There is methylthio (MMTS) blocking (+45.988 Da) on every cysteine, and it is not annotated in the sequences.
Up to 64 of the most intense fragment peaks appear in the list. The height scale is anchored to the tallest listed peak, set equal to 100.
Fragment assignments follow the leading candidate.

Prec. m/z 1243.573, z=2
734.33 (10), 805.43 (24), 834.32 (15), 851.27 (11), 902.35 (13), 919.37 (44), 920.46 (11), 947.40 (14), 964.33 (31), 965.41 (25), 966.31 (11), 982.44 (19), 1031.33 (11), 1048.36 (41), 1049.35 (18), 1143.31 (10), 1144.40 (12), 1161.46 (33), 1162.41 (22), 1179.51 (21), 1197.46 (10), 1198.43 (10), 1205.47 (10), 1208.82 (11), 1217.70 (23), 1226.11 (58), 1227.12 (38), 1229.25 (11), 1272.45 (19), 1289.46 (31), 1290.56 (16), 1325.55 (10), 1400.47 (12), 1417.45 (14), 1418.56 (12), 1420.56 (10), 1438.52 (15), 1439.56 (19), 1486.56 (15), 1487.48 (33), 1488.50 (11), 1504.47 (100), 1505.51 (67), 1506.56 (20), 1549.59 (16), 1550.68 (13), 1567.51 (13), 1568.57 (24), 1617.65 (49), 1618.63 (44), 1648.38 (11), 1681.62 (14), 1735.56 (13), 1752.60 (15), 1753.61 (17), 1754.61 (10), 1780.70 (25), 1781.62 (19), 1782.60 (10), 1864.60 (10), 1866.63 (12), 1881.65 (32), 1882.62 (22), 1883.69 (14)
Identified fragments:
  734.33 y6
  919.37 y8 +NA
  1048.36 y9 +E
  1161.46 y10 +L
  1289.46 y11 +Q
  1417.45 y12 +Q
  1504.47 y13 +S
  1617.65 y14 +I
  1780.70 y15 +Y
  1881.65 y16 +T
  982.44 b10
  1197.46 b12 +SQ
  1325.55 b13 +Q
  1438.52 b14 +L
  1567.51 b15 +E
  1681.62 b16 +N
  1752.60 b17 +A
  1866.63 b18 +N
  1031.33 y9-NH3
  1144.40 y10-NH3
  1272.45 y11-NH3
  1400.47 y12-NH3
  1486.56 y13-H2O
  851.27 b9-H2O
  964.33 b10-H2O
  1420.56 b14-H2O
  1549.59 b15-H2O
  1179.51 y21++ or b12-H2O
  920.46 y8 iso1
  1049.35 y9 iso1
  1162.41 y10 iso1
  1290.56 y11 iso1
  1418.56 y12 iso1
  1505.51 y13 iso1
  1550.68 b15-H2O iso1
  1618.63 y14 iso1
  1753.61 b17 iso1
  1781.62 y15 iso1
  1882.62 y16 iso1
Top hit: GAGSNAFTYISQQLENANTEEKN
Chance of being right: 0.99
Chemical formula: C104H160N30O41
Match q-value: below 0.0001
Protein match: MICOS complex subunit MIC13 (BEMITA_LOCUS6782, A0A9P0AAT5)
Protein positions: 138-160
Order not fixed by the main ion series: G1-F7, T19-N23

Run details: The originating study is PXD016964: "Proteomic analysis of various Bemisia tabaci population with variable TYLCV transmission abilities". Sample from Bemisia tabaci. Experimental condition: material: whole adult insects; medium: cotton seedlings. Proteolysis was carried out with trypsin. Measured on LTQ Orbitrap Velos. MS2 resolution: low (0.5 m/z tolerance).